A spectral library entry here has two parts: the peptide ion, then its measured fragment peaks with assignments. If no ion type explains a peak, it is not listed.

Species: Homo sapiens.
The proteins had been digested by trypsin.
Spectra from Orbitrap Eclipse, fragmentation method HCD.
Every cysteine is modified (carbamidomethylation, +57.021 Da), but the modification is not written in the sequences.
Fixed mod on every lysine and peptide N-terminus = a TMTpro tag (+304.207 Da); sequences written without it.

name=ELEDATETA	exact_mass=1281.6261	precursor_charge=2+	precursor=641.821
1092.533 [7%] "b7" / 1074.523 [3%] "b7-H2O" / 1064.539 [2%] "a7" / 963.492 [13%] "b6" / 945.482 [29%] "b6-H2O"
935.497 [4%] "a6" / 862.445 [40%] "b5" / 834.450 [6%] "a5" / 791.408 [100%] "b4" / 773.398 [6%] "b4-H2O"
676.382 [44%] "b3" / 658.373 [2%] "b3-H2O" / 648.388 [5%] "a3" / 547.340 [41%] "b2" / 529.330 [4%] "b2-H2O"
519.345 [4%] "a2" / 434.256 [40%] "b1" / 406.262 [4%] "a1" / 403.181 [3%] "y4-H2O" / 358.160 [4%] "int LED"
332.145 [2%] "int TET" / 314.134 [2%] "int TET-H2O" / 305.214 [5%] "intact tag" / 302.134 [5%] "y3-H2O" / 245.076 [5%] "int ED"
243.133 [2%] "int LE" / 231.097 [9%] "int TE" / 227.066 [4%] "int ED-H2O" / 213.086 [13%] "int TE-H2O" / 203.102 [6%] "int TE-CO"
191.102 [24%] "y2" / 187.071 [2%] "int DA" / 173.092 [10%] "y2-H2O" / 159.076 [4%] "int DA-CO"
How sure: 99%

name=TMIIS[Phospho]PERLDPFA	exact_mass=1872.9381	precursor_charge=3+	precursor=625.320
1126.584 [4%] "y10-H3PO4" / 1013.500 [4%] "y9-H3PO4" / 944.480 [5%] "y8" / 832.490 [9%] "b5-H3PO4" / 770.889 [8%] "b10^2"
770.428 [9%] "b11-H3PO4^2" / 721.902 [100%] "b10-H3PO4^2" / 708.368 [3%] "int PERLDP" / 656.836 [3%] "b8^2" / 650.386 [30%] "b3"
622.390 [9%] "a3" / 611.313 [15%] "int PERLD" / 607.847 [12%] "b8-H3PO4^2" / 537.302 [45%] "b2" / 519.291 [8%] "b2-H2O"
509.309 [4%] "a2" / 406.261 [23%] "b1" / 385.218 [3%] "int RLD" / 334.175 [6%] "y3" / 305.214 [7%] "intact tag"
245.128 [6%] "int PF" / 237.123 [6%] "y2" / 217.133 [12%] "int PF-CO" / 213.087 [3%] "int DP" / 120.080 [41%] "F immonium"
How sure: 99%

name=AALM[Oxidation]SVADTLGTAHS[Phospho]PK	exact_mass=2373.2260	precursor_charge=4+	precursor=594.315
983.555 [4%] "y7-H3PO4" / 794.438 [12%] "b5" / 776.427 [16%] "b5-H2O" / 754.451 [10%] "y4-H3PO4" / 741.869 [10%] "y11^2 iso1"
741.368 [8%] "y11^2" / 730.440 [3%] "b5-CH4SO" / 715.369 [3%] "y3" / 707.407 [11%] "b4" / 706.351 [3%] "y10^2 iso1"
705.849 [3%] "y10^2" / 692.881 [11%] "y11-H3PO4^2 iso1" / 692.380 [8%] "y11-H3PO4^2" / 657.363 [4%] "y10-H3PO4^2 iso1" / 656.861 [4%] "y10-H3PO4^2"
648.839 [3%] "y9^2 iso1" / 648.337 [3%] "y9^2" / 643.409 [4%] "b4-CH4SO" / 617.393 [12%] "y3-H3PO4" / 599.850 [4%] "y9-H3PO4^2 iso1"
599.347 [4%] "y9-H3PO4^2" / 597.813 [3%] "y8^2" / 560.372 [100%] "b3" / 548.824 [3%] "y8-H3PO4^2" / 548.372 [50%] "y2"
541.269 [7%] "y7^2" / 532.377 [8%] "a3" / 492.283 [8%] "y7-H3PO4^2" / 463.772 [3%] "y6-H3PO4^2" / 462.236 [4%] "y5^2"
451.320 [7%] "y1" / 447.288 [66%] "b2" / 426.718 [10%] "y4^2" / 419.293 [5%] "a2" / 377.730 [14%] "y4-H3PO4^2"
376.251 [20%] "b1" / 305.214 [4%] "intact tag" / 305.064 [3%] "int HS[Phospho]" / 288.118 [5%] "int ADT" / 270.108 [4%] "int ADT-H2O"
235.074 [3%] "int M[Oxidation]S" / 217.064 [13%] "int M[Oxidation]S-H2O" / 209.103 [3%] "int AH" / 110.071 [6%] "H immonium"
How sure: 99%

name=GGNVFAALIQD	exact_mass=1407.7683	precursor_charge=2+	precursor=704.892
921.509 [16%] "b7" / 850.472 [15%] "b6" / 779.435 [19%] "b5" / 632.367 [100%] "b4" / 604.372 [12%] "a4"
533.299 [35%] "b3" / 262.102 [11%] "y2" / 245.076 [18%] "y2-NH3" / 244.092 [26%] "y2-H2O" / 120.080 [54%] "F immonium"
How sure: 99%